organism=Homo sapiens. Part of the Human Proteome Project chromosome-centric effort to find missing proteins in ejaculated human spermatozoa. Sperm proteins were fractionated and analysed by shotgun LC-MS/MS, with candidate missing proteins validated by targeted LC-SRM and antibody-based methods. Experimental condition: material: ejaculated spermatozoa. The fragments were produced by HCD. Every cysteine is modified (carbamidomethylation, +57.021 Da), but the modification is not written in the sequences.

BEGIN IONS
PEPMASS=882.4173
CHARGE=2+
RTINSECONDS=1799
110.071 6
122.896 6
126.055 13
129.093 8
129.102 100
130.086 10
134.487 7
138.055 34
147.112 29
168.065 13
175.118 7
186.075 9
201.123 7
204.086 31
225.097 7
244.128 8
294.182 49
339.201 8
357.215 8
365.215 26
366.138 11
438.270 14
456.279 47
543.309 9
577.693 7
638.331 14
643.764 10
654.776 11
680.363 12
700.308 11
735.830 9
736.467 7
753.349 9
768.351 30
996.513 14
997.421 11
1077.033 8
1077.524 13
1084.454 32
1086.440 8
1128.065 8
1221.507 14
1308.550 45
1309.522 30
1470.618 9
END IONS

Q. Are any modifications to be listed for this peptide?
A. No, nothing to report.

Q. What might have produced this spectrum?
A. LDKVSHSEDDCLAFK 0.99

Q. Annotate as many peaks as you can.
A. {"y1": 147.11, "y2": 294.18, "y3": 365.22, "y5": 638.33, "y6": 753.35, "y8": 997.42, "y9": 1084.45, "y10": 1221.51, "y11": 1308.55, "y11++": 654.78, "y13++": 768.35, "b3": 357.22, "b4": 456.28, "b5": 543.31, "b6": 680.36, "b11++": 643.76, "b12++": 700.31, "b13": 1470.62, "b13++": 735.83, "y1-H2O": 129.10, "y1-NH3": 130.09, "b3-H2O": 339.20, "b4-H2O": 438.27, "a2": 201.12, "internal SH": 225.10, "internal DK": 244.13, "immonium H": 110.07}

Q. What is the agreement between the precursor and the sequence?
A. The expected m/z is 882.4171, making the error +0.3 ppm.

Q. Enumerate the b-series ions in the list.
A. b3, b4, b5, b6, b11, b12 and b13.